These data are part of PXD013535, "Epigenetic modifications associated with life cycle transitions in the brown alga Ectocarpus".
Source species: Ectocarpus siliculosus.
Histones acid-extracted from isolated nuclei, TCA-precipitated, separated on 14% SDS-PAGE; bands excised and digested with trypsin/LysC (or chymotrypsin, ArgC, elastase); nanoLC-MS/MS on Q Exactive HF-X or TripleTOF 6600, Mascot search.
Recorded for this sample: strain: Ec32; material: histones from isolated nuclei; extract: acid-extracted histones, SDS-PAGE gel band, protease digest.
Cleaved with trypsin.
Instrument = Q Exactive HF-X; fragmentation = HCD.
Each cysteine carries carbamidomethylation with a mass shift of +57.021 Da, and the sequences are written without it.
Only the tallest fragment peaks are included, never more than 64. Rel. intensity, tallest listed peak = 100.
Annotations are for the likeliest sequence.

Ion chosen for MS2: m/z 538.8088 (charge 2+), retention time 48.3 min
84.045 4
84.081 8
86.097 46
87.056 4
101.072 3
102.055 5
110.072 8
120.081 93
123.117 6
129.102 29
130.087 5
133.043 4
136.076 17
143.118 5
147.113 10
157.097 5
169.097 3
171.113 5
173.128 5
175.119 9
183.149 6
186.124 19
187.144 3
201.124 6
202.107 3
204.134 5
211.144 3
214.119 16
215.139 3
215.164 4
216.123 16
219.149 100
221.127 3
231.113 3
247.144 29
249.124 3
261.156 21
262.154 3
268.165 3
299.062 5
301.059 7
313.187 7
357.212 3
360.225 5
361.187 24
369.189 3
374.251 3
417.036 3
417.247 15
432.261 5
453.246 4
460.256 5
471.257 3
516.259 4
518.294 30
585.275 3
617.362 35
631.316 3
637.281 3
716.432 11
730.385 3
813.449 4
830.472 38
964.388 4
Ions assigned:
  147.11 y1
  204.13 y2
  261.16 y3
  360.23 y4
  417.25 y5
  518.29 y6
  617.36 y7
  716.43 y8
  830.47 y9
  247.14 b2
  361.19 b3
  460.26 b4
  129.10 y1-H2O
  130.09 y1-NH3
  186.12 y2-H2O
  813.45 y9-NH3
  219.15 a2
  432.26 a4
  157.10 internal GV
  173.13 internal VT-CO
  201.12 internal VT
  214.12 internal VN
  313.19 internal VNV
  357.21 internal VVTG
  84.08 imm. K-NH3
  87.06 imm. N
  120.08 imm. F
Proposed peptides:
  FVNVVTGVGGK (confident)
Matched intensity: 71%; Backbone bonds with an ion: 9 of 10; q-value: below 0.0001; Protein's organism: Ectocarpus siliculosus